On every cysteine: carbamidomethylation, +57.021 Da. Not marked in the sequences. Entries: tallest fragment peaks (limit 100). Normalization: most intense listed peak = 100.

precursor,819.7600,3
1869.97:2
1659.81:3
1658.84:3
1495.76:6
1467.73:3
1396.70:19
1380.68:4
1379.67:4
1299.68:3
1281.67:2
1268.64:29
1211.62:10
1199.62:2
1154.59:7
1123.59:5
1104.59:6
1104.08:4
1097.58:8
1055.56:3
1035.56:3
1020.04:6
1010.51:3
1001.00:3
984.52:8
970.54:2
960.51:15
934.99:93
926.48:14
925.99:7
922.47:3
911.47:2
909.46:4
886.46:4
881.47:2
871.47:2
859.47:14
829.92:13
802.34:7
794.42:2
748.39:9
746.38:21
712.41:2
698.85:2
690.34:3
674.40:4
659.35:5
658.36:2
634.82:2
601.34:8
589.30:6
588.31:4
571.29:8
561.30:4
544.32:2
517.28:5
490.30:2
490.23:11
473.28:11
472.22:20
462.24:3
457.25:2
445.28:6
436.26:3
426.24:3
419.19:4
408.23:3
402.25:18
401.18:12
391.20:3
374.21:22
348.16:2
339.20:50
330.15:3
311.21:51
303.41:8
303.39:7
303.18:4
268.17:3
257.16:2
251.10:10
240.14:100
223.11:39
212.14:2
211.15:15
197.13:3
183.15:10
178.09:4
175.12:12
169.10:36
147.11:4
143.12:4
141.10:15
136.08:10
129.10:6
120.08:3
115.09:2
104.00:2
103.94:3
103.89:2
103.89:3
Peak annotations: y1 = 175.12 | y2 = 303.18 | y3 = 402.25 | y4 = 517.28 | y5 = 588.31 | y6 = 659.35 | y7 = 746.38 | y8 = 859.47 | y9 = 960.51 | y10 = 1097.58 | y11 = 1154.59 | y12 = 1211.62 | y13 = 1268.64 | y13++ = 634.82 | y14 = 1396.70 | y14++ = 698.85 | y15 = 1495.76 | y15++ = 748.39 | y16 = 1658.84 | y16++ = 829.92 | y17++ = 886.46 | y18++ = 934.99 | y19++ = 984.52 | y20++ = 1020.04 | y21++ = 1055.56 | y22++ = 1104.08 | b2 = 251.10 | b3 = 348.16 | b4 = 419.19 | b5 = 490.23 | b6 = 589.30 | b19 = 1869.97 | y14-NH3 = 1379.67 | y14-NH3++ = 690.34 | y18-H2O++ = 925.99 | b3-H2O = 330.15 | b4-H2O = 401.18 | b5-H2O = 472.22 | b6-H2O = 571.29 | b19-H2O++ = 926.48 | a2 = 223.11 | a4 = 391.20 | a5 = 462.24 | a6 = 561.30 | internal-PA-CO = 141.10 | internal-PA = 169.10 | internal-PI-CO = 183.15 | internal-VP = 197.13 | internal-PI = 211.15 | internal-PAA = 240.14 | internal-AVP = 268.17 | internal-PAAV = 339.20 | internal-PIY = 374.21 | internal-PAAVP = 436.26 | internal-VPIY = 473.28 | internal-PIYVQ = 601.34 | internal-PIYVQG = 658.36 | Y immonium = 136.08 | y22++ isotope = 1104.59 | y14-NH3 isotope = 1380.68
Matches:
- SYPAAVPIYVQGGGHTISAADVQR (99%)
Chemical formula: C109H169N31O34
Precursor error: +5.4 ppm
Share of listed intensity explained: 82%
Bonds covered: 22 of 23
Protein match: D.melanogaster coding region cloned by GAL4 enhancer trap line (Chchd3, Q24269)
Protein positions: 82-105
Neutral mass: 2456.258 Da
Stretches of unproven order: S1-Y2

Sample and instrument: Sample origin: Drosophila melanogaster. Larvae grown on holidic food with light or isotope-labelled serine; total larval proteins reduced, alkylated, trypsin-digested, desalted on C18; LC-MS/MS on Q Exactive HF. Proteolysis was carried out with trypsin. Acquired with HCD fragmentation.